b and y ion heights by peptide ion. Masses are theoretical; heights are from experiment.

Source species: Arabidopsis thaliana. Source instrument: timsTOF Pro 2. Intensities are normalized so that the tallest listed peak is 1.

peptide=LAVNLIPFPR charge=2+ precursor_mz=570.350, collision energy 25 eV
398.24/1.00 = b_4|419.24/0.69 = y_3|511.32/0.68 = b_5|516.29/0.96 = y_4|624.41/0.85 = b_6|629.38/0.94 = y_5|742.46/1.00 = y_6|856.50/0.50 = y_7|955.57/0.71 = y_8|1026.61/0.76 = y_9

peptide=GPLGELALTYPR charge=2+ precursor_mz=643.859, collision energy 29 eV
325.19/0.73 = b_4|435.24/0.75 = y_3|454.23/0.42 = b_5|536.28/0.59 = y_4|567.31/0.55 = b_6|638.35/0.41 = b_7|649.37/0.66 = y_5|720.40/0.65 = y_6|751.43/0.36 = b_8|833.49/1.00 = y_7|
962.53/0.57 = y_8|1019.55/0.27 = y_9|1132.64/0.66 = y_10

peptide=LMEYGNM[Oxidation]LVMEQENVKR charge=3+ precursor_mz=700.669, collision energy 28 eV
374.17/0.86 = b_3|645.37/0.27 = y_5|773.43/0.79 = y_6|782.38/0.47 = y_13(2+)|855.34/0.34 = b_7|863.92/0.46 = y_14(2+)|928.44/1.00 = y_15(2+)|1033.51/0.98 = y_8

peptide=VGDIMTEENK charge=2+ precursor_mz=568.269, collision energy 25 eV
385.21/0.66 = b_4|390.20/0.14 = y_3|516.25/0.72 = b_5|519.24/0.97 = y_4|620.29/0.90 = y_5|751.33/1.00 = y_6|864.41/0.57 = y_7|989.42/0.56 = b_9|1036.46/0.53 = y_9

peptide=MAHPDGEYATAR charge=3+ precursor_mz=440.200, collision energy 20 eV
340.14/0.53 = b_3|347.20/0.74 = y_3|418.24/1.00 = y_4|486.70/0.51 = b_9(2+)|552.22/0.32 = b_5|558.76/0.62 = y_10(2+)|581.30/0.56 = y_5|594.28/0.77 = y_11(2+)|609.24/0.69 = b_6|738.29/0.43 = b_7|
901.35/0.46 = b_8

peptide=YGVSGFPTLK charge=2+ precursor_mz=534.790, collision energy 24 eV
221.09/0.69 = b_2|320.16/1.00 = b_3|458.30/0.71 = y_4|605.37/0.49 = y_5|662.39/0.63 = y_6|749.42/0.34 = y_7|848.49/0.45 = y_8|905.51/0.47 = y_9

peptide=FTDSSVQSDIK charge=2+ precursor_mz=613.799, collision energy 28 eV
249.12/1.00 = b_2|451.18/0.48 = b_4|462.26/0.77 = y_4|590.31/0.57 = y_5|689.38/0.75 = y_6|776.41/0.70 = y_7|863.45/0.37 = y_8|967.40/0.84 = b_9|978.47/0.93 = y_9|1079.52/0.45 = y_10